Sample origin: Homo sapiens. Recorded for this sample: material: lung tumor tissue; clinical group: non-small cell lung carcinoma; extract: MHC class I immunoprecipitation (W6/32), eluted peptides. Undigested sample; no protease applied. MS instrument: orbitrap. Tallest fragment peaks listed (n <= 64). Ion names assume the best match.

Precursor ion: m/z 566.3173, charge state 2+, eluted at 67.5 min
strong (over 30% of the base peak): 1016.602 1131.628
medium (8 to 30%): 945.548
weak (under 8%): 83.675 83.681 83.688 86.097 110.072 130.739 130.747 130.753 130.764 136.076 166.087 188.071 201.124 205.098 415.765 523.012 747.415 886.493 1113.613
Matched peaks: immonium L/I (86.097) | a(2) (201.124) | y(1) (205.098) | y(6) (747.415) | y(7)-NH3 (886.493) | y(8) (1016.602) | p (1131.628)
ID: DIRVSRVTW, probability 90%
Modified residues: none
Precursor error: +0.4 ppm
Bond coverage: 3 of 8
Neutral mass: 1130.620 Da
Order not shown by the fragments: I2-R3, V4-T8